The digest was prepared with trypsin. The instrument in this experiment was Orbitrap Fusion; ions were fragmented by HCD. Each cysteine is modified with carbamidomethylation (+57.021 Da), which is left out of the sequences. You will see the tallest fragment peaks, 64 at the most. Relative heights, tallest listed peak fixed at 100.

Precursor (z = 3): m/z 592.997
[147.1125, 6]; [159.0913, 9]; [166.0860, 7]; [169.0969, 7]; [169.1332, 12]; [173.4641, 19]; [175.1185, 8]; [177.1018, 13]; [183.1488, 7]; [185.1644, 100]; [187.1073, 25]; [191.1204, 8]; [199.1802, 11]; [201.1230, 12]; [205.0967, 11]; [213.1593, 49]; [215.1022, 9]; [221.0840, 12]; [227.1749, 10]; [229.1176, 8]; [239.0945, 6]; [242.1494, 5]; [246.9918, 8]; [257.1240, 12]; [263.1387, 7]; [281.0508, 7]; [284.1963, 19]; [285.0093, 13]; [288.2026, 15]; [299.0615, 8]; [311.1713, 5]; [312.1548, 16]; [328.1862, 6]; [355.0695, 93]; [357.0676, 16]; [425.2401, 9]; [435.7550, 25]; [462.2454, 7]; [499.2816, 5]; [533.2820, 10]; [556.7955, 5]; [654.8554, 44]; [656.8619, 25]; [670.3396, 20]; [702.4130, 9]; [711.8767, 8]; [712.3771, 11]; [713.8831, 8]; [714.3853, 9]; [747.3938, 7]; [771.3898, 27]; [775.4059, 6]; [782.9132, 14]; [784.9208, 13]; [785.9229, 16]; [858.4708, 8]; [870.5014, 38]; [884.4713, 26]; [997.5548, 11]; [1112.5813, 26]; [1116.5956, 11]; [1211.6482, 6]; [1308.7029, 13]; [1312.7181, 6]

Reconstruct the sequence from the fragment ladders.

The precursor has m/z 592.997 and charge 3+, which gives a neutral mass of 1775.969 Da.

y ladder, read from the C-terminal end, beginning with water plus a proton (19.018):
y1 175.1185: +156.1007 = R
y3 462.2454: +287.1269 = perhaps M + R, or T + W (order unknown)
y4 533.2820: +71.0366 = A
y5 670.3396: +137.0576 = H
y6 771.3898: +101.0502 = T
y7 884.4713: +113.0815 = L/I
y8 997.5548: +113.0835 = L/I
y9 1112.5813: +115.0265 = D
y10 1211.6482: +99.0669 = V
y11 1308.7029: +97.0547 = P
Intact peptide (MH+) less the final y ion: 468.27 = a gap that this step does not resolve

b series, N-terminal end first, starting from the mass of a proton (1.007):
b2 213.1593: +212.1520 = perhaps L/I + V (order unknown)
b3 284.1963: +71.0370 = A

From b 284.1963, y 1308.7029 and the neutral mass: 185.08 = perhaps A + N, or G + Q (order unknown)

Together the steps give {212.1520}A{185.08}PVDLLTHA{287.1269}R, with each open stretch written as its mass. I and L are not distinguished.

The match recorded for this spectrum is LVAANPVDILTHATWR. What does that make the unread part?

212.1520 = LV (calculated 212.152)
185.08 = AN (calculated 185.080)
287.1269 = TW (calculated 287.127)
Total: 1775.968 Da calculated, 1775.969 Da from the precursor.

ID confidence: almost certain, 99%
Ions assigned: 159.0913: imm(W), 175.1185: y1, 185.1644: a2, 187.1073: int. VD-CO, 199.1802: int. IL-CO, 201.1230: int. DI-CO, 213.1593: b2, 215.1022: int. VD, 227.1749: int. IL, 229.1176: int. DI, 242.1494: int. VAA, 257.1240: int. AAN, 284.1963: b3, 311.1713: int. NPV, 312.1548: int. PVD, 328.1862: int. VDI, 425.2401: int. PVDI, 462.2454: y3, 499.2816: y8^2, 533.2820: y4, 556.7955: y9^2, 654.8554: y11^2, 670.3396: y5, 711.8767: y12^2, 712.3771: y12^2 iso1, 747.3938: y13^2, 771.3898: y6, 782.9132: y14^2, 884.4713: y7, 997.5548: y8, 1112.5813: y9, 1211.6482: y10, 1308.7029: y11